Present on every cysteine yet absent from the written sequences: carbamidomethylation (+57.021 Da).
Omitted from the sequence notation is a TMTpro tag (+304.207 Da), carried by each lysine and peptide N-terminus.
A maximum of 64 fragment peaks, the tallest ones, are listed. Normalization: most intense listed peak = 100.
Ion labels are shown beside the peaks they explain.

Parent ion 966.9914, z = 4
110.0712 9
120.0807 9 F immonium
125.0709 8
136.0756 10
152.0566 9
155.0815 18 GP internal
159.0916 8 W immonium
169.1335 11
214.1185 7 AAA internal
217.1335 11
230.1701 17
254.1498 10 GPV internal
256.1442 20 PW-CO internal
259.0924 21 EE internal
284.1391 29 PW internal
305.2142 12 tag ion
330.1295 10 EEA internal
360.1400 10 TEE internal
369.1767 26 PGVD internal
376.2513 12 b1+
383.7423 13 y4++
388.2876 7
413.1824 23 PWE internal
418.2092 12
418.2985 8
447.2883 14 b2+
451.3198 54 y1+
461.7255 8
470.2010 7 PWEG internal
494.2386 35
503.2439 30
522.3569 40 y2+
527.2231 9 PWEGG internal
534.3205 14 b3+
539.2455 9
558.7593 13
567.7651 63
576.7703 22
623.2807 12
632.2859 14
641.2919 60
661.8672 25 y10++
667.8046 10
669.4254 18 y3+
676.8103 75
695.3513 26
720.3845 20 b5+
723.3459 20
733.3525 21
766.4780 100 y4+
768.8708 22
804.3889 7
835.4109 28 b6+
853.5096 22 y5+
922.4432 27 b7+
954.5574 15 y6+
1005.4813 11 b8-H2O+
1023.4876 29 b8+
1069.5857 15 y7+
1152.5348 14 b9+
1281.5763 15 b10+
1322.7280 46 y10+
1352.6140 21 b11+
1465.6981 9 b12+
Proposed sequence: AASGEDSTEEALAAAAAPWEGGPVPGVDTSPFAK - 0.99
PTMs: only the fixed ones | Elemental formula: C158[13C]14H264N38[15N]4O58 | Calculated mass: 3863.9351 Da | From protein: WASH complex subunit 2C (WASHC2C, Q9Y4E1) | Order not fixed by the main ion series: G4-E5, A13-V24, P25-V27

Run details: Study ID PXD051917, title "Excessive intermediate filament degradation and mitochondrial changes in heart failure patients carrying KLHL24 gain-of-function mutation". Species sampled: Homo sapiens. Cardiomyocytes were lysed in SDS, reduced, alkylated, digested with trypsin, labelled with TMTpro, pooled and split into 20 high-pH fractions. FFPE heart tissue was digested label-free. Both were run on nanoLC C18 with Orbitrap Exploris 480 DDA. The digest was prepared with trypsin. Mass spectrometer Orbitrap Exploris 480, fragmentation HCD.